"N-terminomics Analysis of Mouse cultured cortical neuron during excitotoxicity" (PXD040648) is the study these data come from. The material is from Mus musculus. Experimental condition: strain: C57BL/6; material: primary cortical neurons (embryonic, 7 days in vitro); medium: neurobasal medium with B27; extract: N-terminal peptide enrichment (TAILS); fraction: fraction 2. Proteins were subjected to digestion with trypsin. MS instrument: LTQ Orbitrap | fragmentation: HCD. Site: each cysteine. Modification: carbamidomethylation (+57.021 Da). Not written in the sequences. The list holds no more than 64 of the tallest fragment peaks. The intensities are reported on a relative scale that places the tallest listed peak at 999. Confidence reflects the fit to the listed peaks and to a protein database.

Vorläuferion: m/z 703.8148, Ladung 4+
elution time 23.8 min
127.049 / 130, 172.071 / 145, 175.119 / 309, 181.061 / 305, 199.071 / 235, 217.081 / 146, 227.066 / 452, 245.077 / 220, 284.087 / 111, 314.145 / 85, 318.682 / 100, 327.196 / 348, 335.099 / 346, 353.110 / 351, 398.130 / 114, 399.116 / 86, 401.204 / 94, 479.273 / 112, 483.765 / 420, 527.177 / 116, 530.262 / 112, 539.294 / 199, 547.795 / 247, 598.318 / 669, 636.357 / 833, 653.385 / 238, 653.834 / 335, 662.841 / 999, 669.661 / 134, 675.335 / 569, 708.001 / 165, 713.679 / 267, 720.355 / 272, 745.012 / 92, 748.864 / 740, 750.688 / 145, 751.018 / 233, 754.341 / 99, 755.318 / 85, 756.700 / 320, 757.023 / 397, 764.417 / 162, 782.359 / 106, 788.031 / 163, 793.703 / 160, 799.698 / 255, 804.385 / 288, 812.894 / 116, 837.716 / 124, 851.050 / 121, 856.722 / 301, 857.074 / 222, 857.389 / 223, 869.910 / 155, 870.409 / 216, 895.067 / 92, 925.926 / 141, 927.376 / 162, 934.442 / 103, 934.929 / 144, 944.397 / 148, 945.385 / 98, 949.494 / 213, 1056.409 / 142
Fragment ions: 175.119 [y1], 653.385 [y5], 327.196 [y5++], 483.765 [y8++], 547.795 [y9++], 598.318 [y10++], 662.841 [y11++], 720.355 [y12++], 748.864 [y13++], 812.894 [y14++], 869.910 [y15++], 934.442 [y16++], 675.335 [y17+++], 713.679 [y18+++], 756.700 [y19+++], 799.698 [y20+++], 837.716 [y21+++], 856.722 [y22+++], 895.067 [y23+++], 245.077 [b2], 945.385 [b8], 636.357 [y5-NH3], 318.682 [y5-NH3++], 764.417 [y6-NH3], 949.494 [y8-NH3], 653.834 [y11-H2O++], 804.385 [y14-NH3++], 925.926 [y16-NH3++], 227.066 [b2-H2O], 284.087 [b3-H2O], 398.130 [b4-H2O], 399.116 [b4-NH3], 527.177 [b5-H2O], 927.376 [b8-H2O], 1056.409 [b9-H2O], 217.081 [a2], 172.071 [int(GN)], 314.145 [int(QGQ)], 401.204 [int(EDK(me2))], 479.273 [int(PPQR)], 870.409 [y15++ isotope]
Peptide: EDGNEEDK(me2)ENQGDETQGQQPPQRR
Posterior probability: 0.85
Other candidates: none
Calculated mass: 2811.2292 Da; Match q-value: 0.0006; Taxon: Mus musculus; Observed mass: 2811.230 Da; Residues the ladder does not order: G17-Q19, P20-R23